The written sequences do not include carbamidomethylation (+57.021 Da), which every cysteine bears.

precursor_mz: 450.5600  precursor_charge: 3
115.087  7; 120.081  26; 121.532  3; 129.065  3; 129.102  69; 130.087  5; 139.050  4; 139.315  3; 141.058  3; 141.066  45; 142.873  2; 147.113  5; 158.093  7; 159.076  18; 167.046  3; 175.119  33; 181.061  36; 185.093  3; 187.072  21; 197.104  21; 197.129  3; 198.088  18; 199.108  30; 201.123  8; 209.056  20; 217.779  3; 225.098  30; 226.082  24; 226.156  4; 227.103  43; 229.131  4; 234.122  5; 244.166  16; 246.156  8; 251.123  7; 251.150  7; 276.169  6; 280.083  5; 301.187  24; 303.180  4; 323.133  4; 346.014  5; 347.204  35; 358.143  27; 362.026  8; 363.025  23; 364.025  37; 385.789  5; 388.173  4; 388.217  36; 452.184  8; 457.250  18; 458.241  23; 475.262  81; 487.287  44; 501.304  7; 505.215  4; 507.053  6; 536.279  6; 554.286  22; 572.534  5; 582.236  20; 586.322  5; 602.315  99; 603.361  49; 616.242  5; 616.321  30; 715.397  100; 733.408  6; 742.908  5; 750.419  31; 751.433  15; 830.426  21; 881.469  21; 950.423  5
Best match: QNPEMFKQTAR [firm]
Modified residues: none; Mass error: +1.8 ppm; Bonds covered: 8 of 10; Stretches of unproven order: Q1-N2, P3-E4
Annotation:
  475.262 y(4)
  603.361 y(5)
  347.204 y(3)
  175.119 y(1)
  750.419 y(6)
  225.098 b(2)-H2O
  358.143 internal PEM
  120.081 imm F
  226.082 b(2)-NH3
  458.241 y(4)-NH3
  554.286 y(9)++
  881.469 y(7)
  582.236 b(5)-H2O
  457.250 y(4)-H2O
  246.156 y(2)
  158.093 y(1)-NH3
  733.408 y(6)-NH3
  505.215 internal PEMF
  229.131 y(2)-NH3
  323.133 b(3)-NH3

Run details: The biological material was derived from Homo sapiens. The peptides come from proteins digested with trypsin. Fragmentation type: HCD.